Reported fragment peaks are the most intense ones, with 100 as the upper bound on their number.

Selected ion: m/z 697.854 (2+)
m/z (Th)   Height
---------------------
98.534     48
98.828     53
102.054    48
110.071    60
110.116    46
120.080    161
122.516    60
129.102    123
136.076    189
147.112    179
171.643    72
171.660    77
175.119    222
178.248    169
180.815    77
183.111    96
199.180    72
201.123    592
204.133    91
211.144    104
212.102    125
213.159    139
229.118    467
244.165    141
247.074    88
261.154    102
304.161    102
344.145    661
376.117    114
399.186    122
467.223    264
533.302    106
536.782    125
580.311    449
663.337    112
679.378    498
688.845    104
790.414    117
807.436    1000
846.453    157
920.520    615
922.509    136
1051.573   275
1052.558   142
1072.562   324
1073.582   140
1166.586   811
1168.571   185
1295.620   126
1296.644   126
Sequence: VEDMLQVIYER 99%
Monoisotopic mass: 1393.6912 Da | Matched intensity: 63% | Bond coverage: 10 of 10 | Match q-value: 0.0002 | Residues whose order the peaks leave open: none
Peaks accounted for:
  175.119 y1
  304.161 y2
  467.223 y3
  580.311 y4
  679.378 y5
  807.436 y6
  920.520 y7
  1166.586 y9
  1295.620 y10
  229.118 b2
  344.145 b3
  790.414 y6-NH3
  201.123 a2
  688.845 precursor-H2O^2
  213.159 internal-VI
  247.074 internal-DM
  376.117 internal-EDM
  102.054 Imm-E
  136.076 Imm-Y

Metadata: Conditions of this sample: organism: Saccharomyces cerevisiae. Digestion: trypsin. Precursors were fragmented using HCD.